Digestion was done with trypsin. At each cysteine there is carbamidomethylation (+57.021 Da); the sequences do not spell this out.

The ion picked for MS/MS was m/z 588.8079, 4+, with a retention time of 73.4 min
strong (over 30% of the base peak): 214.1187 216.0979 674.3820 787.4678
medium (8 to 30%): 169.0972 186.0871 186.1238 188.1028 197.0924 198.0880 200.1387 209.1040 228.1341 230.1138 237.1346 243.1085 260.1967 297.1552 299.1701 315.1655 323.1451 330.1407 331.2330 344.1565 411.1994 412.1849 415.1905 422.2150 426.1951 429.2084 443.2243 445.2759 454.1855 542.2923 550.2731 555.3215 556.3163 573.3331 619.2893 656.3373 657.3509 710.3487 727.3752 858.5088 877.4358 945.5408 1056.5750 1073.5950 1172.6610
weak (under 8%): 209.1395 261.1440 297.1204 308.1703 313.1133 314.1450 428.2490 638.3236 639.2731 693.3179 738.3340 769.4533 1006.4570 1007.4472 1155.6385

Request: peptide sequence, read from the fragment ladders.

Precursor m/z 588.8079 at 4+ works out to 2351.202 Da neutral mass.

y fragments, read from the C-terminus, starting with one water and one proton (19.018):
y2 260.1967: +241.1789 = perhaps K + L/I (order unknown)
y3 331.2330: +71.0363 = A
y4 445.2759: +114.0429 = N
y5 573.3331: +128.0572 = Q
y6 674.3820: +101.0489 = T
y7 787.4678: +113.0858 = L/I
y8 858.5088: +71.0410 = A
y9 945.5408: +87.0320 = S
y10 1073.5950: +128.0542 = Q
y11 1172.6610: +99.0660 = V
From the end of the y ladder to the whole peptide (MH+): 1179.55 = a stretch that the mass alone does not identify

b series, N-terminal residue first, counted from a proton (1.007):
b2 214.1187: +213.1114 = perhaps G + R, or N + V (order unknown)
b3 315.1655: +101.0468 = T
b4 429.2084: +114.0429 = N
b5 542.2923: +113.0839 = L/I
b6 656.3373: +114.0450 = N
b7 727.3752: +71.0379 = A

b 727.3752 plus y 1172.6610 differs from the neutral mass plus two protons by 453.18 = a stretch that the mass alone does not identify

Sequence with mass gaps: {213.1114}TNLNA{453.18}VQSALTQNA{241.1789}. Leu and Ile weigh the same, so both are written L.

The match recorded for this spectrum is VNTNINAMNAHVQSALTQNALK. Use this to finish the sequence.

VN accounts for the 213.1114 gap (calc. 213.111).
MNAH accounts for the 453.18 gap (calc. 453.179).
LK accounts for the 241.1789 gap (calc. 241.179).
Calculated mass 2351.202 Da; observed 2351.202 Da.

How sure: near certain, 99%
Peak assignments: 186.0871 = NA internal; 186.1238 = a_2; 188.1028 = NT-CO internal; 197.0924 = b_2-NH3; 198.0880 = NT-H2O internal; 200.1387 = NI-CO internal; 209.1040 = AH internal; 209.1395 = HV-CO internal; 214.1187 = b_2; 216.0979 = NT internal; 228.1341 = NI internal; 230.1138 = TQ internal; 237.1346 = HV internal; 243.1085 = QN internal; 260.1967 = y_2; 297.1552 = b_3-H2O; 299.1701 = INA internal; 308.1703 = AHV internal; 314.1450 = QNA internal; 315.1655 = b_3; 323.1451 = NAH internal; 330.1407 = NTN internal; 331.2330 = y_3; 344.1565 = TQN internal; 411.1994 = b_4-H2O; 412.1849 = b_4-NH3; 415.1905 = TQNA internal; 422.2150 = NAHV internal; 428.2490 = y_4-NH3; 429.2084 = b_4; 443.2243 = NTNI internal; 445.2759 = y_4; 454.1855 = MNAH internal; 542.2923 = b_5; 573.3331 = y_5; 638.3236 = b_6-H2O; 656.3373 = b_6; 657.3509 = y_6-NH3; 674.3820 = y_6; 710.3487 = b_7-NH3; 727.3752 = b_7; 769.4533 = y_7-H2O; 787.4678 = y_7; 858.5088 = y_8; 945.5408 = y_9; 1056.5750 = y_10-NH3; 1073.5950 = y_10; 1155.6385 = y_11-NH3; 1172.6610 = y_11